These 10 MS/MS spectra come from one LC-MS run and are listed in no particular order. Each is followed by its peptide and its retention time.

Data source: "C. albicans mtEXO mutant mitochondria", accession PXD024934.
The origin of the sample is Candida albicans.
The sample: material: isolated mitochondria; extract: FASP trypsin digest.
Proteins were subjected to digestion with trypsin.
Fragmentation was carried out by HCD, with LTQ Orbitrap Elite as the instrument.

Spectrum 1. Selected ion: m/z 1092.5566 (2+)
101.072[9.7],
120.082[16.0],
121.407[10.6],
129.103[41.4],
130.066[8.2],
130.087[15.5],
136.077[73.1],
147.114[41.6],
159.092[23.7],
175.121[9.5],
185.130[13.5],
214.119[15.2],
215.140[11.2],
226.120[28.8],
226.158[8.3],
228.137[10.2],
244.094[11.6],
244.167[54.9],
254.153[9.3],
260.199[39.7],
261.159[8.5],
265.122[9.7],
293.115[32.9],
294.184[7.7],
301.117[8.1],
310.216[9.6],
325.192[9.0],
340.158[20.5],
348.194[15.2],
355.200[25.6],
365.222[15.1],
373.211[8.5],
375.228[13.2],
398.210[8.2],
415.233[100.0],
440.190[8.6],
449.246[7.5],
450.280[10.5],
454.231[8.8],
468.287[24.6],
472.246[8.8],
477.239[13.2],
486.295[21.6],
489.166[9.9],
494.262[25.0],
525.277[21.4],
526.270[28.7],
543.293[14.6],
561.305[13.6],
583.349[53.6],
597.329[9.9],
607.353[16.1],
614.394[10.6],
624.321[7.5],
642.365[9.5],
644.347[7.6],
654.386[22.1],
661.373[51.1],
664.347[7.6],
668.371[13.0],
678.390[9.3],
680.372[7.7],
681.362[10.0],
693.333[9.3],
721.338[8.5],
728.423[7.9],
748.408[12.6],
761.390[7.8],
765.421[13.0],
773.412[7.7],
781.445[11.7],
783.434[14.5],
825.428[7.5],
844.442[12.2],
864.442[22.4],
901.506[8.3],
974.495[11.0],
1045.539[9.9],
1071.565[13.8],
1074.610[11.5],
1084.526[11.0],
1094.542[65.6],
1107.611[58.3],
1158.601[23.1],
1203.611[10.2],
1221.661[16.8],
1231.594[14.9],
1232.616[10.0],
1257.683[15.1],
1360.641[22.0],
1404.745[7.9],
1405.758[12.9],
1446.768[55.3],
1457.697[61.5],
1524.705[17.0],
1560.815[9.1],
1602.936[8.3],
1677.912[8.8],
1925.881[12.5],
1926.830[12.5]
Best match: ALYEFNPQNPQVEAPLEPK (0.99)
Annotated peaks:
| m/z | ion |
|---|---|
| 101.072 | Imm-Q |
| 120.082 | Imm-F |
| 129.103 | y1-H2O |
| 130.087 | y1-NH3 |
| 136.077 | Imm-Y |
| 147.114 | y1 |
| 185.130 | b2 |
| 226.158 | y2-H2O |
| 244.167 | y2 |
| 325.192 | int. PQV |
| 348.194 | b3 |
| 355.200 | y3-H2O |
| 373.211 | y3 |
| 449.246 | a4 |
| 454.231 | int. PQVE |
| 468.287 | y4-H2O |
| 477.239 | b4 |
| 486.295 | y4 |
| 583.349 | y5 |
| 654.386 | y6 |
| 664.347 | int. PQNPQV |
| 765.421 | y7-H2O |
| 783.434 | y7 |
| 1107.611 | y10 |
| 1221.661 | y11 |
| 1446.768 | y13 |
| 1560.815 | y14 |
Probably mixed in: NGDSDQYFVSGGIAMVQPGNK [z=2] - y2 261.159, y4 415.233, y5 543.293, y6 642.365, y8 844.442, y11 1071.565, y12 1158.601, y14 1404.745
Eluted at 104.8 min

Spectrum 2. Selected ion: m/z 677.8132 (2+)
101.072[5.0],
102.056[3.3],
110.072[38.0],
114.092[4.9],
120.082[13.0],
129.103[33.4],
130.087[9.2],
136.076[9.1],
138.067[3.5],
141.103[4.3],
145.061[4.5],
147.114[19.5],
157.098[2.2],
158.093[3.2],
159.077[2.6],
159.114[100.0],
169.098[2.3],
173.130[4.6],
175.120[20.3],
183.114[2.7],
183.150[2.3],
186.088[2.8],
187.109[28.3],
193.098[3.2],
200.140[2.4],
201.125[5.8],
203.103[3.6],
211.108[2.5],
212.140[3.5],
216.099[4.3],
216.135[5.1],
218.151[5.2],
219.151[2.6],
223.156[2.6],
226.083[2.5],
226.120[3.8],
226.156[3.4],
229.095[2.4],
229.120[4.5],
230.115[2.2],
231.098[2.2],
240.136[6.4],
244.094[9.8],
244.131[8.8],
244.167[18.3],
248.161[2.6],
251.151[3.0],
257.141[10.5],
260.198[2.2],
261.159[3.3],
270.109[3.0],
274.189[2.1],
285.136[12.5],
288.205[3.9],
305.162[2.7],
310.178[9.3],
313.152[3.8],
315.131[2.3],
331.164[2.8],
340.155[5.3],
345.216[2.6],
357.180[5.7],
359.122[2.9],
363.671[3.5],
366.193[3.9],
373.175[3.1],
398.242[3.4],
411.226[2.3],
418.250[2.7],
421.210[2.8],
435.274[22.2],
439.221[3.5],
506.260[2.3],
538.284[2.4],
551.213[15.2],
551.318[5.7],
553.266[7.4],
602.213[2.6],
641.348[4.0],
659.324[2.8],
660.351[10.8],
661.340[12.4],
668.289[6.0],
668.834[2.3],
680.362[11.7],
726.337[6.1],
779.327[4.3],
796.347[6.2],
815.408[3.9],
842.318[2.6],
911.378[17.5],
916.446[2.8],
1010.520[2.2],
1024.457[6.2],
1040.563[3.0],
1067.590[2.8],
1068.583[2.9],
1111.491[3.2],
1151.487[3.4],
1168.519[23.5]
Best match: SVGSLDQDNEYK (0.99)
Annotated peaks:
| m/z | ion |
|---|---|
| 101.072 | Imm-Q |
| 102.056 | Imm-E |
| 129.103 | y1-H2O |
| 130.087 | y1-NH3 |
| 136.076 | Imm-Y |
| 147.114 | y1 |
| 159.114 | a2 |
| 169.098 | b2-H2O |
| 187.109 | b2 |
| 216.135 | a3 |
| 226.120 | b3-H2O |
| 244.131 | b3 |
| 310.178 | y2 |
| 313.152 | b4-H2O |
| 331.164 | b4 |
| 357.180 | int. LDQ |
| 359.122 | int. DQD |
| 373.175 | int. GSLD |
| 421.210 | y3-H2O |
| 439.221 | y3 |
| 553.266 | y4 |
| 668.289 | y5 |
| 779.327 | y6-NH3 |
| 796.347 | y6 |
| 911.378 | y7 |
| 1024.457 | y8 |
| 1111.491 | y9 |
| 1151.487 | y10-NH3 |
| 1168.519 | y10 |
Eluted at 39.9 min

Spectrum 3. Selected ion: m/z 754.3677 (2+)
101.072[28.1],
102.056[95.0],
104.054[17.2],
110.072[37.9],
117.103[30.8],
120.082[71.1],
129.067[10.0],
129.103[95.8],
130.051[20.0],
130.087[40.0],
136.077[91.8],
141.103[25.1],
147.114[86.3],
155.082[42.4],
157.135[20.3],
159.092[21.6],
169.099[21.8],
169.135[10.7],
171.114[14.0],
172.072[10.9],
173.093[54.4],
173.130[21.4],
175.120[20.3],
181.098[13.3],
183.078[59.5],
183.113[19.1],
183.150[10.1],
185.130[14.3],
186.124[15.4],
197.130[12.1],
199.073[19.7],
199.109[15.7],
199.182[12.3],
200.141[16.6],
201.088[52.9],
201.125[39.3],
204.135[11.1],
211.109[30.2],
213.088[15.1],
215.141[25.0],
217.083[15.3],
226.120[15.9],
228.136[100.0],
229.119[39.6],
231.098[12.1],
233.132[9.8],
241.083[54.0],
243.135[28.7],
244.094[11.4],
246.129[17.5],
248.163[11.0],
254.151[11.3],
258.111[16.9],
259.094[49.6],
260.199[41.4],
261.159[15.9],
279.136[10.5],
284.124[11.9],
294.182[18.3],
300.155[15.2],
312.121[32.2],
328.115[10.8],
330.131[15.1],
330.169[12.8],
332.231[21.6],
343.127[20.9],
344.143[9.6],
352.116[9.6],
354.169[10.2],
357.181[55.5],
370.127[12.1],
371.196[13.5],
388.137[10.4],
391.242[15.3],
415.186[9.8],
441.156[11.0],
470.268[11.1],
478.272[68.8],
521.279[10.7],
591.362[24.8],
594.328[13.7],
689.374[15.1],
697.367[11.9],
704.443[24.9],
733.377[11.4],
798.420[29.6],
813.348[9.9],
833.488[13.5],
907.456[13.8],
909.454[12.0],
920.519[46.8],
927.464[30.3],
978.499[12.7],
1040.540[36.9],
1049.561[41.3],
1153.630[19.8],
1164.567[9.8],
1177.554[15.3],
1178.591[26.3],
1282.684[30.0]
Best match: EAEEESELISMIK (0.99)
Annotated peaks:
| m/z | ion |
|---|---|
| 102.056 | a1 |
| 104.054 | Imm-M |
| 129.103 | y1-H2O |
| 130.087 | y1-NH3 |
| 147.114 | y1 |
| 173.093 | a2 |
| 183.078 | b2-H2O |
| 201.088 | b2 |
| 260.199 | y2 |
| 312.121 | b3-H2O |
| 330.131 | b3 |
| 330.169 | int. SEL |
| 370.127 | int. EEE-H2O |
| 388.137 | int. EEE |
| 391.242 | y3 |
| 478.272 | y4 |
| 591.362 | y5 |
| 704.443 | y6 |
| 833.488 | y7 |
| 920.519 | y8 |
| 1049.561 | y9 |
Eluted at 109.7 min

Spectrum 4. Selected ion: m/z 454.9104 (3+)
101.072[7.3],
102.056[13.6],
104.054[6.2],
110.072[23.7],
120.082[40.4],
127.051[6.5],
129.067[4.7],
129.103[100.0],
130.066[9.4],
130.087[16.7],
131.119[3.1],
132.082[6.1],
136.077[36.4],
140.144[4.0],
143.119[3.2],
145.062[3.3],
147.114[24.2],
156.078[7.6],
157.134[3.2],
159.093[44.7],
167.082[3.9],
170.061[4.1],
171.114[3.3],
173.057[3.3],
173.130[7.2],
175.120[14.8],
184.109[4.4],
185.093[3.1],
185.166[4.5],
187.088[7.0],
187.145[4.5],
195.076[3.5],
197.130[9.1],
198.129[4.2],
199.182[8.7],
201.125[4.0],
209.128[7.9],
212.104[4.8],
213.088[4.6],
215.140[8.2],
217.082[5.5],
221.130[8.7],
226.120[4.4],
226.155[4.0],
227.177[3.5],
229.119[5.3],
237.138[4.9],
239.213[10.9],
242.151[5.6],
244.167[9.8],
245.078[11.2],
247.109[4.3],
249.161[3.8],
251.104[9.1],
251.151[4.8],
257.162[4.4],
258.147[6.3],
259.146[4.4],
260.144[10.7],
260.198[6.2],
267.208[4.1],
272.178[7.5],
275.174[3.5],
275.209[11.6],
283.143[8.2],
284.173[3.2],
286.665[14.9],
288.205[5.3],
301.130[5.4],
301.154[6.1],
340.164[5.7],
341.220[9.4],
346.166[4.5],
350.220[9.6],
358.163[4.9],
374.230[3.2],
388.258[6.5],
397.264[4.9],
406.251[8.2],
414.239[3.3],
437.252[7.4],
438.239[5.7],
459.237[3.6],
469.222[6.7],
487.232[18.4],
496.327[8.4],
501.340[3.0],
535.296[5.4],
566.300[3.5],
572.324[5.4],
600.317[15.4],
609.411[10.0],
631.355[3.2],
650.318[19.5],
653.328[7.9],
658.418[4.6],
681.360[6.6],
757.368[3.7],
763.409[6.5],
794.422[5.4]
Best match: GDKWIIDEMKK (0.99)
Annotated peaks:
| m/z | ion |
|---|---|
| 102.056 | Imm-E |
| 104.054 | Imm-M |
| 129.103 | y1-H2O |
| 130.087 | y1-NH3 |
| 145.062 | a2 |
| 147.114 | y1 |
| 159.093 | Imm-W |
| 173.057 | b2 |
| 259.146 | y4-H2O 2+ |
| 275.209 | y2 |
| 283.143 | b3-H2O |
| 301.154 | b3 |
| 358.163 | int. IDE |
| 406.251 | y3 |
| 459.237 | a4 |
| 469.222 | b4-H2O |
| 487.232 | b4 |
| 535.296 | y4 |
| 572.324 | a5 |
| 600.317 | b5 |
| 650.318 | y5 |
| 763.409 | y6 |
Eluted at 60.9 min

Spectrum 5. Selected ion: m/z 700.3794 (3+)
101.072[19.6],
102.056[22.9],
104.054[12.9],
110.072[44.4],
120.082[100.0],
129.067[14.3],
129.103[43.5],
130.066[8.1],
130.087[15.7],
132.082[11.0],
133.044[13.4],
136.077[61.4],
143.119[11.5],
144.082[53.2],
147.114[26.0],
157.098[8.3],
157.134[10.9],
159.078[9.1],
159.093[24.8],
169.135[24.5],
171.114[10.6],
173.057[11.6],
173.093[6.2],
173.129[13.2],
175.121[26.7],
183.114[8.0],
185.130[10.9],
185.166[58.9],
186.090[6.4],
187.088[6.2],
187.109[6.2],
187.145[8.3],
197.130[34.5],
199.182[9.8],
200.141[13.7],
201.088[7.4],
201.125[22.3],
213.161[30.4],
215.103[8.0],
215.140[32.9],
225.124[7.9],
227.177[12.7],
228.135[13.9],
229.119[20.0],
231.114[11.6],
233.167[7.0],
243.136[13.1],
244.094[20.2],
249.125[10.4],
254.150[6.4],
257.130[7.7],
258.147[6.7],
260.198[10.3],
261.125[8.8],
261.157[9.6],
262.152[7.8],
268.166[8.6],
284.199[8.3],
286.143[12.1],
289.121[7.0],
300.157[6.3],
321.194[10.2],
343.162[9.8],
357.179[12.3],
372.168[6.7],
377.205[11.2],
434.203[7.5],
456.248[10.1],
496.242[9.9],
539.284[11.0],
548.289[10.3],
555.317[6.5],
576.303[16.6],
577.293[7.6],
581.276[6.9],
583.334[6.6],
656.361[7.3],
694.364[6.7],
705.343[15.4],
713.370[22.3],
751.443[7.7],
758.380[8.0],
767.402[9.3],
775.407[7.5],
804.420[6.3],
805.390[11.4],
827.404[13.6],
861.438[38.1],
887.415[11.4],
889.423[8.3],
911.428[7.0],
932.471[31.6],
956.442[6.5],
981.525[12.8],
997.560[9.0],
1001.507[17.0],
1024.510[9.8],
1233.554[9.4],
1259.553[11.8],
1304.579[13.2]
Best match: VLDGAVTILDAVAGVEAQTEK (0.90)
Annotated peaks:
| m/z | ion |
|---|---|
| 101.072 | Imm-Q |
| 102.056 | Imm-E |
| 129.103 | y1-H2O |
| 130.066 | y2-NH3 2+ |
| 130.087 | y1-NH3 |
| 147.114 | y1 |
| 185.166 | a2 |
| 213.161 | b2 |
| 228.135 | int. GAV |
| 244.094 | int. DGA |
| 258.147 | y2-H2O |
| 286.143 | int. LDG |
| 300.157 | int. LDA |
| 343.162 | int. DGAV |
| 357.179 | int. LDGA |
| 377.205 | y3 |
| 456.248 | b5 |
| 555.317 | b6 |
| 576.303 | y5 |
| 656.361 | b7 |
| 705.343 | y6 |
| 751.443 | b8-H2O |
| 804.420 | y7 |
| 861.438 | y8 |
| 932.471 | y9 |
| 997.560 | b10 |
Eluted at 168.6 min

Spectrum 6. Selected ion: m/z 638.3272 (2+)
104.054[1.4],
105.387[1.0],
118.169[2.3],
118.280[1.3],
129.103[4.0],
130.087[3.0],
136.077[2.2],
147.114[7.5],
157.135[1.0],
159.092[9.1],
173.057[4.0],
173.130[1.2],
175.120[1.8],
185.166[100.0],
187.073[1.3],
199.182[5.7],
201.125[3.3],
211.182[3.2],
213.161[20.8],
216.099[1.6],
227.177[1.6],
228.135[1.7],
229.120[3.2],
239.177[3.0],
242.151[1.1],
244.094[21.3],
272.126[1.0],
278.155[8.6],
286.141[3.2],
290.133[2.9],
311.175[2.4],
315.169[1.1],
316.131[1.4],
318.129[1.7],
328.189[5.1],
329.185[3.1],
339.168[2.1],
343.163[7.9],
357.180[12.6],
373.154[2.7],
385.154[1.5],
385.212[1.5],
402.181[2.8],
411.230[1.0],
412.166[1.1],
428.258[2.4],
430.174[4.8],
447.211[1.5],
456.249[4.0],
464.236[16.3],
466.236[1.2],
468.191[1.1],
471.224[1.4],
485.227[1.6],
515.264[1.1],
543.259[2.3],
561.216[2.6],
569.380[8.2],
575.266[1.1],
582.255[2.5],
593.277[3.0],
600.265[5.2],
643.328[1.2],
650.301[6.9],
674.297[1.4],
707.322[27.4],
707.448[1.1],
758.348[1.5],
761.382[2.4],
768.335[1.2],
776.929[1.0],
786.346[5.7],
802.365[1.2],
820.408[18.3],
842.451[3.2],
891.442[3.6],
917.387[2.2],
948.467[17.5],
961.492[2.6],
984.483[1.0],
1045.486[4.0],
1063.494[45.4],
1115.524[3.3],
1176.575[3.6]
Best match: VIDGALGGEWMK (0.99)
Annotated peaks:
| m/z | ion |
|---|---|
| 104.054 | Imm-M |
| 129.103 | y1-H2O |
| 130.087 | y1-NH3 |
| 147.114 | y1 |
| 159.092 | Imm-W |
| 173.057 | int. DG |
| 185.166 | a2 |
| 187.073 | int. GE |
| 201.125 | int. ID-CO |
| 213.161 | b2 |
| 228.135 | int. LGG |
| 229.120 | int. ID |
| 242.151 | int. GAL |
| 244.094 | int. DGA |
| 278.155 | y2 |
| 286.141 | int. IDG |
| 290.133 | int. WM-CO |
| 316.131 | int. EW |
| 318.129 | int. WM |
| 328.189 | b3 |
| 357.180 | int. IDGA |
| 373.154 | int. GEW |
| 385.212 | b4 |
| 430.174 | int. GGEW |
| 447.211 | y3-NH3 |
| 456.249 | b5 |
| 464.236 | y3 |
| 575.266 | y4-H2O |
| 593.277 | y4 |
| 650.301 | y5 |
| 707.322 | y6 |
| 820.408 | y7 |
| 891.442 | y8 |
| 948.467 | y9 |
| 1045.486 | y10-H2O |
| 1063.494 | y10 |
| 1176.575 | y11 |
Eluted at 93.3 min

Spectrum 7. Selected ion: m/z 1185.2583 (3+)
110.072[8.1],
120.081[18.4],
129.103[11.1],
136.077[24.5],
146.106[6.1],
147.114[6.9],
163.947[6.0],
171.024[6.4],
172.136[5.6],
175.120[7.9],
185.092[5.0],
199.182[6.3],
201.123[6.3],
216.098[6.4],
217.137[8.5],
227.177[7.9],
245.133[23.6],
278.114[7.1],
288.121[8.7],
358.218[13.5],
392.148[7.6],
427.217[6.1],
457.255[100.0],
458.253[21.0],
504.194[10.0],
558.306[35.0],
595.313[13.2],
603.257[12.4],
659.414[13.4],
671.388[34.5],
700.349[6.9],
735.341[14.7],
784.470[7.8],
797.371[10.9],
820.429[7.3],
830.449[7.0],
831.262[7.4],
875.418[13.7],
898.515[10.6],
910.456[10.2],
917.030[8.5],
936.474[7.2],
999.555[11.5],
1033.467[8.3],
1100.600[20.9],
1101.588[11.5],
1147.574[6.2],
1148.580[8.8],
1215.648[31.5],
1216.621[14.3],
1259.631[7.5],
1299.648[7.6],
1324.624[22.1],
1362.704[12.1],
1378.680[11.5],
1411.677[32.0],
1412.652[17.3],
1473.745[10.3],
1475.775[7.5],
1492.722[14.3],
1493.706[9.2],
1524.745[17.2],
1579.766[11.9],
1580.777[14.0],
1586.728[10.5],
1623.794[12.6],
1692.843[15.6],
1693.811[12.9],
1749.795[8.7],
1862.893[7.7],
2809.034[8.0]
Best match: TGESEVIAETGHIFNYILSNYDTTNILTPANR (0.99)
Annotated peaks:
| m/z | ion |
|---|---|
| 110.072 | Imm-H |
| 120.081 | Imm-F |
| 136.077 | Imm-Y |
| 175.120 | y1 |
| 199.182 | int. IL-CO |
| 201.123 | int. LS |
| 216.098 | int. TN |
| 227.177 | int. IL |
| 278.114 | int. NY |
| 288.121 | b3 |
| 457.255 | y4 |
| 504.194 | b5 |
| 558.306 | y5 |
| 603.257 | b6 |
| 671.388 | y6 |
| 784.470 | y7 |
| 898.515 | y8 |
| 999.555 | y9 |
| 1100.600 | y10 |
| 1215.648 | y11 |
| 1324.624 | b13 |
| 1378.680 | y12 |
| 1492.722 | y13 |
| 1579.766 | y14 |
| 1580.777 | y14 isotope |
| 1692.843 | y15 |
Eluted at 172.4 min

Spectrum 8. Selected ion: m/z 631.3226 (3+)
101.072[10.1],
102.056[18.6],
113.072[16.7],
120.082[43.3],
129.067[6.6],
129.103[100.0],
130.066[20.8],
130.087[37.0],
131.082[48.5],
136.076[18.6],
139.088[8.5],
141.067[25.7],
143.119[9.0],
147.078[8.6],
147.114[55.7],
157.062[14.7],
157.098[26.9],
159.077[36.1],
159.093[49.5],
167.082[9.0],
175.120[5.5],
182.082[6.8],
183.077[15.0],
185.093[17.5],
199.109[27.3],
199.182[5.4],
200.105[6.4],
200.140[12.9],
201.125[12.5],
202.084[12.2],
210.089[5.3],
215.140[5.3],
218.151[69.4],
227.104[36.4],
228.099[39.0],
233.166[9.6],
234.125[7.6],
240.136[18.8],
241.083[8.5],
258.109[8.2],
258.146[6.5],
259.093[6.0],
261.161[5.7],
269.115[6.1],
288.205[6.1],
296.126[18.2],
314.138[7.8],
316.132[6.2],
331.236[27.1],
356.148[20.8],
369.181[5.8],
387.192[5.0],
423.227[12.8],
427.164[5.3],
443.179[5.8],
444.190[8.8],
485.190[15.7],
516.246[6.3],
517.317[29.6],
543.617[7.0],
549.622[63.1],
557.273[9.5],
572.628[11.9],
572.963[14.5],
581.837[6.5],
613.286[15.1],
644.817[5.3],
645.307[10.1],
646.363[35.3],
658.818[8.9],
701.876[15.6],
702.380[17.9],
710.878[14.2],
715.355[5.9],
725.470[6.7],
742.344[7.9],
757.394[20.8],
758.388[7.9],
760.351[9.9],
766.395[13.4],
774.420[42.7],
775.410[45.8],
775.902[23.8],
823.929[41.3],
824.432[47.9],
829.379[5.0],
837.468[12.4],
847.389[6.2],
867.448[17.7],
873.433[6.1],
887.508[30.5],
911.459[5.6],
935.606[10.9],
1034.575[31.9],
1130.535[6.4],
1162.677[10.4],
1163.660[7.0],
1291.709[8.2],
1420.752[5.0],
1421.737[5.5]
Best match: ASSPEEEKFIQEWLAK (0.99)
Annotated peaks:
| m/z | ion |
|---|---|
| 101.072 | Imm-Q |
| 102.056 | Imm-E |
| 120.082 | Imm-F |
| 129.103 | y1-H2O |
| 130.087 | y1-NH3 |
| 131.082 | a2 |
| 141.067 | b2-H2O |
| 147.114 | y1 |
| 157.098 | int. SP-CO |
| 159.077 | b2 |
| 159.093 | Imm-W |
| 167.082 | int. SP-H2O |
| 185.093 | int. SP |
| 199.109 | int. PE-CO |
| 200.140 | y2-H2O |
| 201.125 | y2-NH3 |
| 218.151 | y2 |
| 227.104 | int. PE |
| 228.099 | b3-H2O |
| 233.166 | int. FI-CO |
| 240.136 | int. EK-H2O |
| 241.083 | int. EE-H2O |
| 258.109 | int. QE |
| 258.146 | int. EK |
| 259.093 | int. EE |
| 261.161 | int. FI |
| 296.126 | int. SPE-H2O |
| 314.138 | int. SPE |
| 316.132 | int. EW |
| 331.236 | y3 |
| 356.148 | int. PEE |
| 369.181 | int. EEK-H2O |
| 387.192 | int. EEK |
| 443.179 | int. SPEE |
| 444.190 | int. QEW |
| 485.190 | int. PEEE |
| 517.317 | y4 |
| 549.622 | y13 3+ |
| 557.273 | int. IQEW |
| 581.837 | y9 2+ |
| 613.286 | int. PEEEK |
| 646.363 | y5 |
| 701.876 | y11-H2O 2+ |
| 702.380 | y11-NH3 2+ |
| 710.878 | y11 2+ |
| 757.394 | y6-NH3 |
| 766.395 | y12-H2O 2+ |
| 774.420 | y6 |
| 775.410 | y12 2+ |
| 823.929 | y13 2+ |
| 824.432 | y13 2+ isotope |
| 867.448 | y14 2+ |
| 873.433 | b15 2+ |
| 887.508 | y7 |
| 1034.575 | y8 |
| 1162.677 | y9 |
| 1291.709 | y10 |
| 1420.752 | y11 |
Eluted at 116.2 min

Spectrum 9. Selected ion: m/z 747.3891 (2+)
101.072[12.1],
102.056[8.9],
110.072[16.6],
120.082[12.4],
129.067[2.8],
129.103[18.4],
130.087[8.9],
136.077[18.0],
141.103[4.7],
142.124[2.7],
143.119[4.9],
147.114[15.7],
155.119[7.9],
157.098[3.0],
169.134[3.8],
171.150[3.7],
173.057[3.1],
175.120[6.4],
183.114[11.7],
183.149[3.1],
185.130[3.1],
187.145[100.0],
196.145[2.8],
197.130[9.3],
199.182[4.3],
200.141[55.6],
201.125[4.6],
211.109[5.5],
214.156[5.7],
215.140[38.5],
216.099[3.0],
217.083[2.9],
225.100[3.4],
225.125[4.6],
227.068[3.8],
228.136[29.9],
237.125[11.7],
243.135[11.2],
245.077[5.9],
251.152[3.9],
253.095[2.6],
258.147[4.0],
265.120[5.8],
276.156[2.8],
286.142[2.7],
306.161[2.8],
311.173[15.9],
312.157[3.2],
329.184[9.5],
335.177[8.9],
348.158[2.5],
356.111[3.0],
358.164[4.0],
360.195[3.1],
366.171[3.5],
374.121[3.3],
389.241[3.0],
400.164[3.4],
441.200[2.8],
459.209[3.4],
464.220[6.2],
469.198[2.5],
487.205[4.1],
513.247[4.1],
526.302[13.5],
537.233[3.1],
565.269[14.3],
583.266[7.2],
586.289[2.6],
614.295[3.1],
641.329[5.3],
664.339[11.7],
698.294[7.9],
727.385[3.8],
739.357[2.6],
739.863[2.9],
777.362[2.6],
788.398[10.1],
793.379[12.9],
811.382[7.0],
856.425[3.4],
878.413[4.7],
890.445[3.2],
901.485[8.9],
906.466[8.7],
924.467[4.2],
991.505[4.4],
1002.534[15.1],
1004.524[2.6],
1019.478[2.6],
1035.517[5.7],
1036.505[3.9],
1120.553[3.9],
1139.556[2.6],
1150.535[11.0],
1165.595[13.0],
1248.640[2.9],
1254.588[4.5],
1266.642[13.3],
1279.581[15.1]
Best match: NLTYTLFDHLEK (0.99)
Annotated peaks:
| m/z | ion |
|---|---|
| 102.056 | Imm-E |
| 110.072 | Imm-H |
| 120.082 | Imm-F |
| 129.103 | y1-H2O |
| 130.087 | y1-NH3 |
| 136.077 | Imm-Y |
| 147.114 | y1 |
| 200.141 | a2 |
| 211.109 | b2-NH3 |
| 228.136 | b2 |
| 258.147 | y2-H2O |
| 276.156 | y2 |
| 311.173 | b3-H2O |
| 312.157 | b3-NH3 |
| 329.184 | b3 |
| 348.158 | int. TYT-H2O |
| 366.171 | int. TYT |
| 389.241 | y3 |
| 400.164 | int. FDH |
| 513.247 | int. LFDH |
| 526.302 | y4 |
| 641.329 | y5 |
| 788.398 | y6 |
| 901.485 | y7 |
| 1002.534 | y8 |
| 1165.595 | y9 |
| 1248.640 | y10-H2O |
| 1266.642 | y10 |
Probably mixed in: TLEDELEVTEGMK [z=2] - b2 215.140, y3 335.177, b4 459.209, y4 464.220, y5 565.269, y6 664.339, y7 793.379, y8 906.466, y10 1150.535, y11 1279.581
Eluted at 100.5 min

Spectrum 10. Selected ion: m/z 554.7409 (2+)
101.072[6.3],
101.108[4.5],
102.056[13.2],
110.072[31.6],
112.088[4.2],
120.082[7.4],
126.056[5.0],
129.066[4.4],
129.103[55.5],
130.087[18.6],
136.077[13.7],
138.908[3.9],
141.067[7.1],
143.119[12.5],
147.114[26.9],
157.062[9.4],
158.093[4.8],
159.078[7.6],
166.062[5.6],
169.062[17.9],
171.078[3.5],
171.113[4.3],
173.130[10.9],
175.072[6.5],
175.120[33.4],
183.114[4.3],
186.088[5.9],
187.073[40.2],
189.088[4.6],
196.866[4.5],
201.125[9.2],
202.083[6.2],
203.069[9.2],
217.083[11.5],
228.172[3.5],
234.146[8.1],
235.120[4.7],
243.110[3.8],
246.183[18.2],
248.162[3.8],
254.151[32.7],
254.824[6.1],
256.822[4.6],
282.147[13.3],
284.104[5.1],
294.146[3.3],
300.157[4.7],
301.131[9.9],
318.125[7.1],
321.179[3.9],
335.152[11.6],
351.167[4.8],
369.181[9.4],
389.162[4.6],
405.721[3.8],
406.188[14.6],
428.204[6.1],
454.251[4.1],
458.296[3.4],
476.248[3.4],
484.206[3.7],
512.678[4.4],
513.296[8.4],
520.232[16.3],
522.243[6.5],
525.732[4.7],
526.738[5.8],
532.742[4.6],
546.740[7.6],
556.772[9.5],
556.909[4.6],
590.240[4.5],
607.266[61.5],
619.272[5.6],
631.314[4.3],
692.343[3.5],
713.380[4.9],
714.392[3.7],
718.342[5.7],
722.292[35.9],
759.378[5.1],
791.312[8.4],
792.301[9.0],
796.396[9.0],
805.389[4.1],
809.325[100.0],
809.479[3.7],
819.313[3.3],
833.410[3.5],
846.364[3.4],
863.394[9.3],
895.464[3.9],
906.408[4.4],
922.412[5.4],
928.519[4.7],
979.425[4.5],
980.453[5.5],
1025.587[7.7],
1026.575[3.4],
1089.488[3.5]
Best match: EGISDSNAC[Carbamidomethyl]R (0.99)
Annotated peaks:
| m/z | ion |
|---|---|
| 102.056 | a1 |
| 112.088 | Imm-R-NH3 |
| 143.119 | int. GI-CO |
| 158.093 | y1-NH3 |
| 159.078 | a2 |
| 169.062 | b2-H2O |
| 171.113 | int. GI |
| 173.130 | int. IS-CO |
| 175.072 | int. SD-CO |
| 175.120 | y1 |
| 183.114 | int. IS-H2O |
| 186.088 | int. NA |
| 187.073 | b2 |
| 201.125 | int. IS |
| 202.083 | int. SN |
| 203.069 | int. SD |
| 282.147 | b3-H2O |
| 300.157 | b3 |
| 318.125 | y2-NH3 |
| 335.152 | y2 |
| 369.181 | b4-H2O |
| 389.162 | y3-NH3 |
| 406.188 | y3 |
| 484.206 | b5-H2O |
| 520.232 | y4 |
| 590.240 | y5-NH3 |
| 607.266 | y5 |
| 722.292 | y6 |
| 791.312 | y7-H2O |
| 792.301 | y7-NH3 |
| 809.325 | y7 |
| 922.412 | y8 |
| 979.425 | y9 |
Eluted at 22.3 min